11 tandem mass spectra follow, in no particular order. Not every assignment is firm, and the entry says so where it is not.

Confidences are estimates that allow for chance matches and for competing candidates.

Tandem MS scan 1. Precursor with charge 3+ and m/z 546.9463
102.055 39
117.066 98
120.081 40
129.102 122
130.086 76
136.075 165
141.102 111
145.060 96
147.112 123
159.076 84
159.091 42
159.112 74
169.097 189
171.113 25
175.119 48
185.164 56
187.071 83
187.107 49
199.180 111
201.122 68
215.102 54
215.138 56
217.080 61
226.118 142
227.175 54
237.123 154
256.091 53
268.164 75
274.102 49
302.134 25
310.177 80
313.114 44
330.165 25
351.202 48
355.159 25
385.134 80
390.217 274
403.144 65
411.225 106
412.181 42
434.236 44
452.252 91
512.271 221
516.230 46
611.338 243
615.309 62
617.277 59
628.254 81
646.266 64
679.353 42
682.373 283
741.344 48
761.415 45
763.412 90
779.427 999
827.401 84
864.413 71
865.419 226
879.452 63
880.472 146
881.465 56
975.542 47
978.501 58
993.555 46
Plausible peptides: unidentified

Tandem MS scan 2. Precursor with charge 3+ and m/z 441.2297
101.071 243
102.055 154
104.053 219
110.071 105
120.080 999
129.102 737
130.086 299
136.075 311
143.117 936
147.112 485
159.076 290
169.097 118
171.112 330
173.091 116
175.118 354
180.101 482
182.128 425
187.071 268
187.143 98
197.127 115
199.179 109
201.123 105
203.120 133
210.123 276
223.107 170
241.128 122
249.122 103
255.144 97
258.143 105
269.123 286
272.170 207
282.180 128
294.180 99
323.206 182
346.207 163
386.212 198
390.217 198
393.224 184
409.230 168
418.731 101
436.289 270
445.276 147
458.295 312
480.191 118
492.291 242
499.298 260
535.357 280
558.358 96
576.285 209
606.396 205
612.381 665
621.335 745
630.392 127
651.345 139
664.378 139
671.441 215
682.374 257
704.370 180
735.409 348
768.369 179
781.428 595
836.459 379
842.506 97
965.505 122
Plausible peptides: no confident match

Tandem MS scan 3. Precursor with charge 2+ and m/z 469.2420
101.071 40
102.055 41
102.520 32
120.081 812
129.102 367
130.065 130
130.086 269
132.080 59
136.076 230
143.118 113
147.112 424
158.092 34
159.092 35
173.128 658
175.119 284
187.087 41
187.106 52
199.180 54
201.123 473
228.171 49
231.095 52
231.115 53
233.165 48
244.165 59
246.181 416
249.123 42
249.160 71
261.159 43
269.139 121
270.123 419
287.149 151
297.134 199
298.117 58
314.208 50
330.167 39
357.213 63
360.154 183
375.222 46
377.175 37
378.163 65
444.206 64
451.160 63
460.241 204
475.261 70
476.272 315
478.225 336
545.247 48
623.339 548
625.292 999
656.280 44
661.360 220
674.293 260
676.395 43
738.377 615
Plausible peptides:
1) QWFTEVK	0.95
What each peak is:
101.071 → a1
102.055 → immonium E
120.081 → immonium F
129.102 → y1-18
130.086 → y1-17
147.112 → y1
159.092 → immonium W
228.171 → y2-18
246.181 → y2
287.149 → a2
297.134 → b2-18
298.117 → b2-17
330.167 → internal-TEV
357.213 → y3-18
360.154 → internal-FTE-18
375.222 → y3
378.163 → internal-FTE
444.206 → b3-18
460.241 → precursor-18(2+)
476.272 → y4
545.247 → b4-18
623.339 → y5
674.293 → b5-18

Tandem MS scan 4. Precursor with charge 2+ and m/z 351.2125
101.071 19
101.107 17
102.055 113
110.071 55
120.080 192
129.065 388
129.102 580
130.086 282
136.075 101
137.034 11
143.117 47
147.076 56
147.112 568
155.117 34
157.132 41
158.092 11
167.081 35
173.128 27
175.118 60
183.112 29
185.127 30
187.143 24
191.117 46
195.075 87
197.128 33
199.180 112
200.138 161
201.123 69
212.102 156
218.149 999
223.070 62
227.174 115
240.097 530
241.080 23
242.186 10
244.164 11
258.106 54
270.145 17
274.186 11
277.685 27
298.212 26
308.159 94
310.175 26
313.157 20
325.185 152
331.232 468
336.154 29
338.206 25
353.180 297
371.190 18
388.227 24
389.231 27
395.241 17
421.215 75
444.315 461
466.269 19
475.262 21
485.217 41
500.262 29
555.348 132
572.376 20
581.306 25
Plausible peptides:
1) AADILAK	0.50
What each peak is:
101.107 → immonium K
129.102 → y1-18
130.086 → y1-17
147.112 → y1
157.132 → internal-LA-28
185.127 → internal-LA
199.180 → internal-IL-28
200.138 → y2-18
201.123 → y2-17
218.149 → y2
227.174 → internal-IL
240.097 → b3-18
258.106 → b3
298.212 → internal-ILA
331.232 → y3
353.180 → b4-18
371.190 → b4
444.315 → y4

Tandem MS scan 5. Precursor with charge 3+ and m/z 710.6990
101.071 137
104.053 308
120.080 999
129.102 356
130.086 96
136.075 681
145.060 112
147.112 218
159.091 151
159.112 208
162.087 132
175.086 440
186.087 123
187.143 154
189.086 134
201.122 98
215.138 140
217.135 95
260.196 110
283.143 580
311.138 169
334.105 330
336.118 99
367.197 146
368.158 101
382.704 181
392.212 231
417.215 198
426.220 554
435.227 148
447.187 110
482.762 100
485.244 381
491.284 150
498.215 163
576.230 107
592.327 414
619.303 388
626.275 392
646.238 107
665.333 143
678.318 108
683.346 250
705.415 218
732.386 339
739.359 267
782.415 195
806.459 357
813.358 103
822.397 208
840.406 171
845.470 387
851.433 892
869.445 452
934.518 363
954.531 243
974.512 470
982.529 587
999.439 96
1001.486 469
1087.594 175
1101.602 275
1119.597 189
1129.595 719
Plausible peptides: unidentified

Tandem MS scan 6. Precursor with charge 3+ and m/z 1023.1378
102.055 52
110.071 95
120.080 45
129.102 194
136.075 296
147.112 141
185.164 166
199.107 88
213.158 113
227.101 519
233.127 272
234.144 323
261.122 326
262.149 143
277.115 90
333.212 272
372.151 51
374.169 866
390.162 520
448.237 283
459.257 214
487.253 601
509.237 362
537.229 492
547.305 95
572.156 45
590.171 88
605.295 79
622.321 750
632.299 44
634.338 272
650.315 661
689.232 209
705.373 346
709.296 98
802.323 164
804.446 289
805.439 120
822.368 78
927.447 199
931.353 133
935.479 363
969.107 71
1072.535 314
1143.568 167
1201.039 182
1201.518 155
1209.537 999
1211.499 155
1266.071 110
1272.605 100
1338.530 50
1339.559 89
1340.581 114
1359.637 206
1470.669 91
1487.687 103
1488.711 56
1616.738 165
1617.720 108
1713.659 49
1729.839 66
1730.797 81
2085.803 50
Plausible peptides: none found

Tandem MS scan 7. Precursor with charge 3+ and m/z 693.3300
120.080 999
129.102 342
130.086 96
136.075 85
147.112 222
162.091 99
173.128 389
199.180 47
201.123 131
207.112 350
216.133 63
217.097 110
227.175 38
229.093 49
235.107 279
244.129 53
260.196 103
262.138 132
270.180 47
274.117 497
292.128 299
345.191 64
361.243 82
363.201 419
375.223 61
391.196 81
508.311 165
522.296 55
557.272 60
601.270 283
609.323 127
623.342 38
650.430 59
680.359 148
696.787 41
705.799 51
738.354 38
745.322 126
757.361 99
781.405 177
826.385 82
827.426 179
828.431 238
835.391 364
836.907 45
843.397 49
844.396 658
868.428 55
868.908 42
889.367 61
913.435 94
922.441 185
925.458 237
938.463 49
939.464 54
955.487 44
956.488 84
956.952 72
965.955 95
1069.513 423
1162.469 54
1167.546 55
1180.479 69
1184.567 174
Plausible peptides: no peptide assigned

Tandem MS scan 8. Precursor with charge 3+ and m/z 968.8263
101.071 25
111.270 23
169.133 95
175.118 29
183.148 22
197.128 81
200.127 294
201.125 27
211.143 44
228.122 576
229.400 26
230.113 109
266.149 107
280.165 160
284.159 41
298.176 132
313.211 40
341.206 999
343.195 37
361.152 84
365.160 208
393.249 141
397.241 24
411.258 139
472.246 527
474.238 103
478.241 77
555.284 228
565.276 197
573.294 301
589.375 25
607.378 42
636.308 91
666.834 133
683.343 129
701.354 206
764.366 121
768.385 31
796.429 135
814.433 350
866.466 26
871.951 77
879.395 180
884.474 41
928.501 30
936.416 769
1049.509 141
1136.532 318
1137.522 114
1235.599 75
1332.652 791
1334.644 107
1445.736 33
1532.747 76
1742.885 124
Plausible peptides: unassigned

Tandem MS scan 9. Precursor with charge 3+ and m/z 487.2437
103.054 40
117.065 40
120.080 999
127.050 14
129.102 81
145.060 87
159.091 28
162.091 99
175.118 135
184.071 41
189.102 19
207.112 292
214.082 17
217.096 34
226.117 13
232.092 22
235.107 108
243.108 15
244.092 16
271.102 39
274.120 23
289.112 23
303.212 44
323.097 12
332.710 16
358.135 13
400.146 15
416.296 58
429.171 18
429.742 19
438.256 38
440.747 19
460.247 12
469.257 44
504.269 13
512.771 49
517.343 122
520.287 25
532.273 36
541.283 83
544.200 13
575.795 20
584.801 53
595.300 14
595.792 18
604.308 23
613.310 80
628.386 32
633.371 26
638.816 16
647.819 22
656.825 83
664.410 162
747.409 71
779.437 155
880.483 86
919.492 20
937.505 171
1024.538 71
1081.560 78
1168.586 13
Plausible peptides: unknown

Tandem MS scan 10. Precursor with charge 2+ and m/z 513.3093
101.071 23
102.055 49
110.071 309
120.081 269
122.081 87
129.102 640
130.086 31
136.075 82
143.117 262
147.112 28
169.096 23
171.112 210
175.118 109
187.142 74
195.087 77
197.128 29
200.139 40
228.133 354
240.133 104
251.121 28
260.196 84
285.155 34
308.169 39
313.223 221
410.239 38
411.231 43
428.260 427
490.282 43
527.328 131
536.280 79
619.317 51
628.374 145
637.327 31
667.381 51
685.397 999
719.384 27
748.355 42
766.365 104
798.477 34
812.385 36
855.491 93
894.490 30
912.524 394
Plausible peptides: no peptide assigned

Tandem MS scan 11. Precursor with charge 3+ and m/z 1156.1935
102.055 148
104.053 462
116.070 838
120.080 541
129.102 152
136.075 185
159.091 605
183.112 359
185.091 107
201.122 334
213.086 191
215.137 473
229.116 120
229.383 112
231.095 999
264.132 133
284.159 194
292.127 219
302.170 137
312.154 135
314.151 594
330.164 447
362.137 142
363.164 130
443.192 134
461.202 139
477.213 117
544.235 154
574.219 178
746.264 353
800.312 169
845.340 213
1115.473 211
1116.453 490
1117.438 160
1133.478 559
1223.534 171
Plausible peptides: unidentified

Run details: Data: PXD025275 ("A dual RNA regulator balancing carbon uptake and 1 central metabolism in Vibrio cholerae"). This one is from Vibrio cholerae O1 biovar El Tor str. N16961. Experimental condition: material: cell lysate immunoprecipitate; genotype: wild type with SPA-tagged vcdP over-expression plasmid; treatment: anti-FLAG pull-down; medium: LB; time: mid-log phase. Digestion: trypsin. Instrument and fragmentation method: Q Exactive Plus, HCD.